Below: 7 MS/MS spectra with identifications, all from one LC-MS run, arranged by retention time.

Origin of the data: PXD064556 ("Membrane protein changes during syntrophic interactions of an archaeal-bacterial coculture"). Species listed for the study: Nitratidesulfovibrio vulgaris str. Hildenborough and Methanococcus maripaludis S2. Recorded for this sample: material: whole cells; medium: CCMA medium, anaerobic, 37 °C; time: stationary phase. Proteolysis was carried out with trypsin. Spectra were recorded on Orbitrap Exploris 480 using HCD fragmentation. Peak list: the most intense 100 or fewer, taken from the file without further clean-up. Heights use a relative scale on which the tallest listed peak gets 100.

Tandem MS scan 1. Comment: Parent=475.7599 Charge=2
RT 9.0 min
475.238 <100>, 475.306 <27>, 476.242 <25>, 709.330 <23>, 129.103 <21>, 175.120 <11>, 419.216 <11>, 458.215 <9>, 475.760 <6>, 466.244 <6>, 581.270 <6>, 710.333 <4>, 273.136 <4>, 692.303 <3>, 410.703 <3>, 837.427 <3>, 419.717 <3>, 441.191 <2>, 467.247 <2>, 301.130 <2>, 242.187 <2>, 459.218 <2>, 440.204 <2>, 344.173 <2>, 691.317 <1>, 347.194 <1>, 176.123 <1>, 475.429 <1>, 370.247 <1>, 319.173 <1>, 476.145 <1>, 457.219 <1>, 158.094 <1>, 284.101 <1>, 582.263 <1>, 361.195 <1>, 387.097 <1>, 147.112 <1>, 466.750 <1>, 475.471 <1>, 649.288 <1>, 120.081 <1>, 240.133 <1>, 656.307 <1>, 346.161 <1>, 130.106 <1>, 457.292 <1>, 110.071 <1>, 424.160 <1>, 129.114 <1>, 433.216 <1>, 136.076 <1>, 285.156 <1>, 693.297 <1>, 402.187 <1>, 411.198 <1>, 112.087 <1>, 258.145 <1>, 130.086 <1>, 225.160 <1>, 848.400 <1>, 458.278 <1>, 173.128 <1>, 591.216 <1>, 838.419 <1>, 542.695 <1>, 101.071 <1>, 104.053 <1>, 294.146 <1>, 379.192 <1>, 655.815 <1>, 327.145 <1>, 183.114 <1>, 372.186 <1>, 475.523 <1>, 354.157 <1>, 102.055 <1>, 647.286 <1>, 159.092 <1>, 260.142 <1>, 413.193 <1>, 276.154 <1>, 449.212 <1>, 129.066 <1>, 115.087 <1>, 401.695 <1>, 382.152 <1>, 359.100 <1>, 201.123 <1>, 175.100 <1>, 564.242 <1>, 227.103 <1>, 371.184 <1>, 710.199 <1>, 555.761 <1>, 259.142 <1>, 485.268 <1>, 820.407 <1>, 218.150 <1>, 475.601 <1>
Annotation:
709.33 → y(6)
175.12 → y(1)
419.22 → y(7)(2+)
475.76 → prec(2+)
466.24 → y(4)
581.27 → y(5)
710.33 → y(6) iso1
692.30 → y(6)-NH3
410.70 → y(7)-NH3(2+)
837.43 → y(7)
419.72 → y(7)(2+) iso1
467.25 → y(4) iso1
242.19 → b(2)
691.32 → y(6)-H2O
176.12 → y(1) iso1
370.25 → b(3)
319.17 → y(3)
158.09 → y(1)-NH3
120.08 → immonium F
346.16 → y(6)-H2O(2+)
129.11 → immonium R
112.09 → immonium R-NH3
225.16 → b(2)-NH3
101.07 → immonium Q
449.21 → y(4)-NH3
564.24 → y(5)-NH3
Putative peptide: IKQDFGSR (confidence 0.99)
Bonds covered: 6 of 7
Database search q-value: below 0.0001
Neutral mass: 949.505 Da
Order not fixed by the main ion series: G6-S7

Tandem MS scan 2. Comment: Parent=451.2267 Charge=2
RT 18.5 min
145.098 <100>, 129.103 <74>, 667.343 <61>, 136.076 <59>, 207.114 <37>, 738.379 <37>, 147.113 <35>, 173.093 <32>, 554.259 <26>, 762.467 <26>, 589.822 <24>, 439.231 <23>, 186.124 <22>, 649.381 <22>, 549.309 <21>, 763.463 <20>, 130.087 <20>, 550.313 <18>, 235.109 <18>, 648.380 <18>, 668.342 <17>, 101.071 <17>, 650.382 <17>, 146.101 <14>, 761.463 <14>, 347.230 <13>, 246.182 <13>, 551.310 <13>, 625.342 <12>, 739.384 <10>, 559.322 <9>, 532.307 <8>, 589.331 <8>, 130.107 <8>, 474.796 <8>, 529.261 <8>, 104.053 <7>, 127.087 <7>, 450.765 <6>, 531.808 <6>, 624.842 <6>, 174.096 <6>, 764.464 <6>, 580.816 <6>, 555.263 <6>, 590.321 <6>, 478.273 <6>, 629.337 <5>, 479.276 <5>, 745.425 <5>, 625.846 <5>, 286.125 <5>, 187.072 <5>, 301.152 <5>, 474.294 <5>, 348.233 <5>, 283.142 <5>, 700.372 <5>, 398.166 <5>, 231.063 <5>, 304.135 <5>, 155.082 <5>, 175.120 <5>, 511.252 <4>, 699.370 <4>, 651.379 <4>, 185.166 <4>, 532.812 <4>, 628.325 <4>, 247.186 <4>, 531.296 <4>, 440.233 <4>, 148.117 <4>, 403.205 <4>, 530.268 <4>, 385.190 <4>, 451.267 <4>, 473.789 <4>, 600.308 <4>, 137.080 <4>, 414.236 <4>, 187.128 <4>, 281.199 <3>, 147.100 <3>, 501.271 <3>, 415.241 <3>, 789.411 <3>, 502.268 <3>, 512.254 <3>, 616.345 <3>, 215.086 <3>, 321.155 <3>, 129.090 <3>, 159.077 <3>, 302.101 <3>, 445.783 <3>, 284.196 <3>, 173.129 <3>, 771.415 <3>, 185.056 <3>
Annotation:
667.34 → y(5)
136.08 → immonium Y
207.11 → a(2)
738.38 → y(6)
554.26 → y(4)
439.23 → y(3)
235.11 → b(2)
668.34 → y(5) iso1
739.38 → y(6) iso1
555.26 → y(4) iso1
175.12 → y(1)
440.23 → y(3) iso1
137.08 → immonium Y iso1
321.16 → y(2)-NH3
Putative peptide: YALDTYR (confidence 0.99)
Bonds covered: 5 of 6
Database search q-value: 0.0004
Neutral mass: 900.439 Da
Order not fixed by the main ion series: T5-Y6
Likely co-fragmented peptide: TADDGKLVAMTVK/3 at m/z 450.24, with y(1) 147.11, b(2) 173.09, y(2) 246.18, y(3) 347.23, y(4) 478.27, y(5) 549.31, y(6) 648.38, y(7) 761.46

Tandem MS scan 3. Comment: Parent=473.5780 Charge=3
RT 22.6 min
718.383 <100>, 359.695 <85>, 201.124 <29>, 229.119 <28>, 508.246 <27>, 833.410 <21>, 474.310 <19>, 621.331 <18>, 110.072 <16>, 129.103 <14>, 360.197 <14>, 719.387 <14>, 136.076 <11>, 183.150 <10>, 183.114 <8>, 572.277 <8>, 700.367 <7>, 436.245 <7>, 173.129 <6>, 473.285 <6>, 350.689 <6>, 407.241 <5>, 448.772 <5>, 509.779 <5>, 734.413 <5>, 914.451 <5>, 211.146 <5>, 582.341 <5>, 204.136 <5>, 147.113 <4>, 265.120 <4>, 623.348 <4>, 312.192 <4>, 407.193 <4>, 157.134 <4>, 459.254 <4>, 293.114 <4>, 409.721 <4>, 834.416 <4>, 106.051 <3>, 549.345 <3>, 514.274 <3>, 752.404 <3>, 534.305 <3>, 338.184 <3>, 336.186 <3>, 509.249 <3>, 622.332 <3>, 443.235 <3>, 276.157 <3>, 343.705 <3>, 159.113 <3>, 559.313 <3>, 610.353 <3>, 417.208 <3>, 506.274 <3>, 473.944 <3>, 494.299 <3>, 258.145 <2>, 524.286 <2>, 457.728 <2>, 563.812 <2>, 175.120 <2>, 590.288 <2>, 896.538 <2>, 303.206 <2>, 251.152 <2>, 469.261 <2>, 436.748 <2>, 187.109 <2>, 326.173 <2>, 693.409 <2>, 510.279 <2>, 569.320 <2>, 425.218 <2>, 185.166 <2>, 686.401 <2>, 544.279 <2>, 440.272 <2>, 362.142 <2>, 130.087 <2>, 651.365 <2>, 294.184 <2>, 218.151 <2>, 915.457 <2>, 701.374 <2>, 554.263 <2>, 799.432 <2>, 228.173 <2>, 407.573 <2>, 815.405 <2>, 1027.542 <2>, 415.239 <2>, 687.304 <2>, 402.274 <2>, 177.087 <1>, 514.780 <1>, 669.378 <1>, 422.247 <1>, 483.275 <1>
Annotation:
110.07 → immonium H
136.08 → immonium Y
700.37 → y(5)
350.69 → y(5)(2+)
914.45 → y(7)
265.12 → a(2)
293.11 → b(2)
514.27 → y(8)(2+)
276.16 → y(4)-H2O(2+)
457.73 → y(7)(2+)
563.81 → y(9)(2+)
175.12 → y(1)
569.32 → y(4)
440.27 → y(3)
915.46 → y(7) iso1
701.37 → y(5) iso1
799.43 → y(6)
1027.54 → y(8)
514.78 → y(8)(2+) iso1
Putative peptide: YEVLDVMEHKR (confidence 0.90)
Bonds covered: 8 of 10
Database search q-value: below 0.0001
Neutral mass: 1417.712 Da
Order not fixed by the main ion series: Y1-E2, H9-K10
Likely co-fragmented peptide: SLHSVPLHFVVKG/3 at m/z 473.94, with b(2) 201.12, y(2) 204.14, y(3) 303.21, b(3) 338.18, y(4) 402.27, b(4) 425.22, b(5) 524.29, y(5) 549.35, y(6) 686.40, y(8) 896.54

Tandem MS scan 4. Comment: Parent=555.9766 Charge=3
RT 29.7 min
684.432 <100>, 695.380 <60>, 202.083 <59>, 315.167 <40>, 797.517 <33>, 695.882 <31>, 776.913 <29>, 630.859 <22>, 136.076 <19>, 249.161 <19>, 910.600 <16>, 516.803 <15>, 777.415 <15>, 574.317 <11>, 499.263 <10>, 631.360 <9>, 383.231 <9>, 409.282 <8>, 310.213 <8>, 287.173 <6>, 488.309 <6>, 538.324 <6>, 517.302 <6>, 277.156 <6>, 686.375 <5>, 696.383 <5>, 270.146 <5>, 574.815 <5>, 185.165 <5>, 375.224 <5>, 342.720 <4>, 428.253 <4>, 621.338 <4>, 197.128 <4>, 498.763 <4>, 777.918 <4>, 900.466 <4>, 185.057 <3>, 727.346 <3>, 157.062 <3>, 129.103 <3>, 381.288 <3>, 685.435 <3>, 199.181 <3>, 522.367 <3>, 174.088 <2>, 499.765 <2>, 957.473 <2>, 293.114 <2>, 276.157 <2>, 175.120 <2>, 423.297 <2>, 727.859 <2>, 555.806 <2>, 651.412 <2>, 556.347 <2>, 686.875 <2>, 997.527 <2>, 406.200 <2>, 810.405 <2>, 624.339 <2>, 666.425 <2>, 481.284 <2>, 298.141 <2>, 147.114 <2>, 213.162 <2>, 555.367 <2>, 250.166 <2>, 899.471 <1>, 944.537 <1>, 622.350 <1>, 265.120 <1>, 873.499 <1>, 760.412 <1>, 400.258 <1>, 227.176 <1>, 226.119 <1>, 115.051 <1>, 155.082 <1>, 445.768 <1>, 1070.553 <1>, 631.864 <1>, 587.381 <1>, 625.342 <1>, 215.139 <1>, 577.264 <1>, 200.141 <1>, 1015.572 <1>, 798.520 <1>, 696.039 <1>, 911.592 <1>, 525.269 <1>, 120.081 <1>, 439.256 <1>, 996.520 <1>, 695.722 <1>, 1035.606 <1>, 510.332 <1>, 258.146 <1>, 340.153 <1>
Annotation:
695.38 → y(12)(2+)
695.88 → y(12)(2+) iso1
776.91 → y(13)(2+)
630.86 → y(11)(2+)
136.08 → immonium Y
249.16 → a(2)
516.80 → y(9)(2+)
777.42 → y(13)(2+) iso1
574.32 → y(10)(2+)
631.36 → y(11)(2+) iso1
517.30 → y(9)(2+) iso1
277.16 → b(2)
686.38 → y(12)-H2O(2+)
696.38 → y(12)(2+) iso2
574.82 → y(10)(2+) iso1
621.34 → y(5)
777.92 → y(13)(2+) iso2
175.12 → y(1)
686.88 → y(12)-H2O(2+) iso1
406.20 → b(3)
481.28 → y(8)(2+)
250.17 → a(2) iso1
944.54 → y(8)-NH3
622.35 → y(11)-NH3(2+)
873.50 → y(7)-NH3
760.41 → y(6)-NH3
445.77 → y(7)(2+)
631.86 → y(11)(2+) iso2
1015.57 → y(9)-NH3
Putative peptide: LYELDAALRPVSYR (confidence 0.99)
Bonds covered: 9 of 13
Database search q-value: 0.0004
Neutral mass: 1664.908 Da
Order not fixed by the main ion series: L8-R9, P10-Y13
Likely co-fragmented peptide: SNIIPVLVEK/2 at m/z 556.34, with y(1) 147.11, b(2) 202.08, y(2) 276.16, b(3) 315.17, y(3) 375.22, b(4) 428.25, y(4) 488.31, y(5) 587.38, y(6) 684.43, y(7) 797.52, y(8) 910.60

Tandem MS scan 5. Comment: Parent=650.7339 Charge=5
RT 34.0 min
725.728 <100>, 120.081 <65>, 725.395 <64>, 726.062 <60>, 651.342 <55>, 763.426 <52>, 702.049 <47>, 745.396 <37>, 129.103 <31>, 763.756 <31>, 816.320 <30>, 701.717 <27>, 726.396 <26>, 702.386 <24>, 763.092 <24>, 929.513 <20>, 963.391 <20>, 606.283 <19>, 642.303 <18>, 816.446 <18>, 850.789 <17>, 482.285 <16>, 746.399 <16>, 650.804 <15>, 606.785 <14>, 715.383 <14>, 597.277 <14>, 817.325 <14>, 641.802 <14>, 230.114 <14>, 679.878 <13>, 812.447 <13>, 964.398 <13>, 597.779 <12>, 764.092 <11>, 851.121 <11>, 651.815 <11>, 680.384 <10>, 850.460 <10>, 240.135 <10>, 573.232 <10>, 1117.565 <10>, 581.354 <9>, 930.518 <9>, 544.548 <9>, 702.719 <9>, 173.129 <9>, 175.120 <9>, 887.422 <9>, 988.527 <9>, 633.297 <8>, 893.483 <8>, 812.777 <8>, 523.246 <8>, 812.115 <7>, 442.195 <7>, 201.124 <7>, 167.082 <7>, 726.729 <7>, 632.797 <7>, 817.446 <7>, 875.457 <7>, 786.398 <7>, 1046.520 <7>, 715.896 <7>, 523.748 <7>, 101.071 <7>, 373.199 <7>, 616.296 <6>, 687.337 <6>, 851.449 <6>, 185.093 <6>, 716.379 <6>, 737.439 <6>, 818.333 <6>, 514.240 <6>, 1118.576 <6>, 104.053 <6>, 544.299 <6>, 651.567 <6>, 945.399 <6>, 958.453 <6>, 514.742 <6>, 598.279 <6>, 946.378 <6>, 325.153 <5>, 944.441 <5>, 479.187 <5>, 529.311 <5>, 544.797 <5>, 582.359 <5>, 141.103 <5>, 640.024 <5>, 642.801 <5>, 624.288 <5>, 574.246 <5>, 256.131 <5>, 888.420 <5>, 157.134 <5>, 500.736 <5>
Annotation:
725.73 → y(19)(3+) iso1
120.08 → immonium F
725.40 → y(19)(3+)
726.06 → y(19)(3+) iso2
763.43 → y(20)(3+) iso1
702.05 → y(18)(3+) iso1
745.40 → y(6)
763.76 → y(20)(3+) iso2
816.32 → b(8)
701.72 → y(18)(3+)
726.40 → y(19)(3+) iso3
702.39 → y(18)(3+) iso2
763.09 → y(20)(3+)
929.51 → y(8)
963.39 → b(9)
850.79 → y(22)(3+) iso1
746.40 → y(6) iso1
817.33 → b(8) iso1
812.45 → y(21)(3+) iso1
964.40 → b(9) iso1
764.09 → y(20)(3+) iso3
851.12 → y(22)(3+) iso2
850.46 → y(22)(3+)
573.23 → b(6)
930.52 → y(8) iso1
702.72 → y(18)(3+) iso3
175.12 → y(1)
812.78 → y(21)(3+) iso2
812.12 → y(21)(3+)
442.20 → b(5)
101.07 → immonium Q
373.20 → y(6)(2+)
851.45 → y(22)(3+) iso3
818.33 → b(8) iso2
104.05 → immonium M
945.40 → b(9)-H2O
946.38 → b(9)-NH3
529.31 → y(9)(2+)
141.10 → a(2)
256.13 → a(3)
Putative peptide: APDGTMQDFLAGENRYALLEKIAPEESKR (confidence 0.90)
Bonds covered: 11 of 28
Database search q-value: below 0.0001
Neutral mass: 3248.633 Da
Order not fixed by the main ion series: A1-T5, G12-E20, I22-A23, P24-K28

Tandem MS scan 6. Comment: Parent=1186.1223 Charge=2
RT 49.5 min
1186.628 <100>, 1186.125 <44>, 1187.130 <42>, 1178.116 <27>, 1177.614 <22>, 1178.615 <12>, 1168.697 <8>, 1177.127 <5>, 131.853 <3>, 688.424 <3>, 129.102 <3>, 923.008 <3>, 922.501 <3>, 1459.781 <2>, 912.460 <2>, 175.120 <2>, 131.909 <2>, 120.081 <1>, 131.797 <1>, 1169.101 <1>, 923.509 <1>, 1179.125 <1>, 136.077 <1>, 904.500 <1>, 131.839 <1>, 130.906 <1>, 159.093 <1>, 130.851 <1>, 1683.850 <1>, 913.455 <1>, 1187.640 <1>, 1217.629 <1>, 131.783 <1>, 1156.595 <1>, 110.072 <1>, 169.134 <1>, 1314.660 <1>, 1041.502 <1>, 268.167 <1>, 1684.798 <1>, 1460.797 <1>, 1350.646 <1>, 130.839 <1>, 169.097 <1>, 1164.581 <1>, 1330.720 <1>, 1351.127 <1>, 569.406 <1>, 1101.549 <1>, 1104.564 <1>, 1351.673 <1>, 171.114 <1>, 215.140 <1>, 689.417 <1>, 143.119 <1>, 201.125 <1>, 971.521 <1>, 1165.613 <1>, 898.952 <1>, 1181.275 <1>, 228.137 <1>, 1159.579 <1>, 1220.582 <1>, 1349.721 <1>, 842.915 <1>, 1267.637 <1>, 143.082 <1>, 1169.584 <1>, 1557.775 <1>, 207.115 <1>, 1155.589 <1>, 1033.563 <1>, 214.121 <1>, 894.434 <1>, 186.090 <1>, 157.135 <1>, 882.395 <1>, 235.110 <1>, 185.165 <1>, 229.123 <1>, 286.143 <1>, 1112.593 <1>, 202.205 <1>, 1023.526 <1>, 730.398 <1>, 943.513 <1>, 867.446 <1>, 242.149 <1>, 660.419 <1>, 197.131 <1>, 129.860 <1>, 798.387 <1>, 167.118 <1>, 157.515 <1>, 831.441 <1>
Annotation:
1186.63 → prec(2+) iso1
1186.13 → prec(2+)
1187.13 → prec(2+) iso2
1178.12 → prec-NH3(2+) iso1
1177.61 → prec-NH3(2+)
1178.62 → prec-NH3(2+) iso2
1177.13 → prec-H2O(2+)
688.42 → y(6)
923.01 → y(16)(2+) iso1
922.50 → y(16)(2+)
1459.78 → y(13)
912.46 → b(8)
175.12 → y(1)
923.51 → y(16)(2+) iso2
1179.13 → prec-NH3(2+) iso3
904.50 → y(8)
1683.85 → b(15)
1187.64 → prec(2+) iso3
1041.50 → b(9)
1330.72 → y(12)
1104.56 → y(10)
171.11 → internal AV
143.12 → internal AV-CO
971.52 → y(17)-NH3(2+)
898.95 → b(16)(2+)
1557.78 → y(14)-NH3
894.43 → b(8)-H2O
186.09 → internal NA
286.14 → internal AVD
730.40 → y(13)(2+)
Putative peptide: QNAVDRLDEILAETDIVMVAR (confidence 0.90)
Bonds covered: 8 of 20
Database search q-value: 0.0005
Neutral mass: 2370.230 Da
Order not fixed by the main ion series: Q1-D5, R6-D8, A12-E13, T14-D15, V17-A20

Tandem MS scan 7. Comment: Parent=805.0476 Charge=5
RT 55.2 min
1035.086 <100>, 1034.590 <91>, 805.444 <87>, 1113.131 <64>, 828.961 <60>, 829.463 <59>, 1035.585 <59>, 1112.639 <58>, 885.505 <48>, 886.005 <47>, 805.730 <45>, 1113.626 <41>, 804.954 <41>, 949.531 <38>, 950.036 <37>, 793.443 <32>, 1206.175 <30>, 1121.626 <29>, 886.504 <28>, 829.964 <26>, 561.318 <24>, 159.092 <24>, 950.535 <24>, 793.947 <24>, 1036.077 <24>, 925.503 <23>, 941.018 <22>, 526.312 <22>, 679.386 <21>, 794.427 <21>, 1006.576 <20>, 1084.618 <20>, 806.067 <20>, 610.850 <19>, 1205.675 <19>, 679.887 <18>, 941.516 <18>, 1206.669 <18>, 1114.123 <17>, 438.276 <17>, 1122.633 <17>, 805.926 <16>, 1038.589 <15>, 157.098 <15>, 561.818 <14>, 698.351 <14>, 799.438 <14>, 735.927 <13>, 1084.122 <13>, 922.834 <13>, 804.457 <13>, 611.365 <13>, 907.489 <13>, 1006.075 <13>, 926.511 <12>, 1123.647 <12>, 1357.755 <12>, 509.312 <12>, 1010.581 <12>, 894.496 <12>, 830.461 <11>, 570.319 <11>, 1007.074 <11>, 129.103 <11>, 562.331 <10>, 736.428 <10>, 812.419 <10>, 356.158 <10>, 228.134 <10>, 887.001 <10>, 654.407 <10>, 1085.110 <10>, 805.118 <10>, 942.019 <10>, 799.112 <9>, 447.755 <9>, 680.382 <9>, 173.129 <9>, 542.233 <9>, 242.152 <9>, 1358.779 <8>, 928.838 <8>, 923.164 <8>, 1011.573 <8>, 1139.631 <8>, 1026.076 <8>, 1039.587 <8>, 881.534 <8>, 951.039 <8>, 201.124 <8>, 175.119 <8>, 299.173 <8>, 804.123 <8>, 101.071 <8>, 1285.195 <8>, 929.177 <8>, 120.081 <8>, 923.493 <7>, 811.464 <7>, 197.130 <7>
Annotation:
1035.09 → y(18)(2+) iso1
1034.59 → y(18)(2+)
1113.13 → y(20)(2+) iso1
828.96 → y(14)(2+)
829.46 → y(14)(2+) iso1
1035.59 → y(18)(2+) iso2
1112.64 → y(20)(2+)
885.51 → y(15)(2+)
886.01 → y(15)(2+) iso1
1113.63 → y(20)(2+) iso2
949.53 → y(16)(2+)
950.04 → y(16)(2+) iso1
793.44 → y(13)(2+)
1206.18 → y(21)(2+) iso1
1121.63 → b(12)-H2O
886.50 → y(15)(2+) iso2
829.96 → y(14)(2+) iso2
159.09 → immonium W
950.54 → y(16)(2+) iso2
793.95 → y(13)(2+) iso1
925.50 → b(10)
941.02 → y(16)-NH3(2+)
526.31 → y(4)
679.39 → y(11)(2+)
1006.58 → y(17)(2+) iso1
1084.62 → y(19)(2+) iso1
1205.68 → y(21)(2+)
679.89 → y(11)(2+) iso1
941.52 → y(16)-NH3(2+) iso1
1206.67 → y(21)(2+) iso2
1114.12 → y(20)(2+) iso3
438.28 → b(5)
1122.63 → b(12)-H2O iso1
1038.59 → b(11)
157.10 → b(2)
735.93 → y(12)(2+)
1084.12 → y(19)(2+)
907.49 → b(10)-H2O
1006.08 → y(17)(2+)
926.51 → b(10) iso1
1357.76 → y(11)
509.31 → b(6)
1010.58 → y(8)
830.46 → y(14)(2+) iso3
1007.07 → y(17)(2+) iso2
129.10 → a(2)
562.33 → y(9)(2+)
736.43 → y(12)(2+) iso1
812.42 → b(9)
228.13 → b(3)
887.00 → y(15)(2+) iso3
654.41 → y(5)
942.02 → y(16)-NH3(2+) iso2
173.13 → internal SL-CO
242.15 → internal LQ
1139.63 → b(12)
1026.08 → y(18)-NH3(2+)
1039.59 → b(11) iso1
881.53 → y(7)
951.04 → y(16)(2+) iso3
201.12 → internal SL
175.12 → y(1)
299.17 → internal GLQ
101.07 → immonium Q
120.08 → immonium F
Putative peptide: VGAPIATDSLLTVSGAGTWGVGLQLADISFIENLKHTLR (confidence 0.99)
Bonds covered: 25 of 38
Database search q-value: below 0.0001
Neutral mass: 4020.202 Da
Order not fixed by the main ion series: V1-G2, P4-I5, T7-S9, V13-T18, S29-F30, N33-L34, H36-L38